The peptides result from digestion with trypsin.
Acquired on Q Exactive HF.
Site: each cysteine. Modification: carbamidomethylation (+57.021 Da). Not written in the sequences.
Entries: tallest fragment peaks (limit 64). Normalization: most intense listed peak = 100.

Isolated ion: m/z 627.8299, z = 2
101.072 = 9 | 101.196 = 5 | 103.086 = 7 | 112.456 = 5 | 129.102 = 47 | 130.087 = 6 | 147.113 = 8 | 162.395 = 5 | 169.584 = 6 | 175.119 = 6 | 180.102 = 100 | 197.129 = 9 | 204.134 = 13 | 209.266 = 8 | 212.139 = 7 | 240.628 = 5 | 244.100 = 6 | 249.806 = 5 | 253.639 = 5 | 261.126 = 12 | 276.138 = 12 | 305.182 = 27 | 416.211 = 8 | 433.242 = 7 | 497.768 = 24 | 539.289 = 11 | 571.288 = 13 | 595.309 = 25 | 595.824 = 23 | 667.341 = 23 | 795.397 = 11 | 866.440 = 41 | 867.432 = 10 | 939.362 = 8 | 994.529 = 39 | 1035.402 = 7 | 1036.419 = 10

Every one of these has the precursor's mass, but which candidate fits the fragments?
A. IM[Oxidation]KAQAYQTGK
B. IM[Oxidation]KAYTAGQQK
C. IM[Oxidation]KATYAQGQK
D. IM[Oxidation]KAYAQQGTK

A, that is, IM[Oxidation]KAQAYQTGK. Matched b and y fragment ions: 11 for A, 7 for B, 7 for C and 9 for D.

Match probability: 99%
Interpreted peaks: 129.102 (y1-H2O) | 866.440 (y8) | 994.529 (y9) | 305.182 (y3) | 497.768 (y9++) | 667.341 (y6) | 204.134 (y2) | 571.288 (y10++) | 261.126 (b2) | 276.138 (int. M[Oxidation]K) | 539.289 (y10-CH4SO++) | 795.397 (y7) | 101.072 (imm Q) | 197.129 (b2-CH4SO) | 147.113 (y1) | 416.211 (y4-NH3) | 433.242 (y4) | 130.087 (y1-NH3)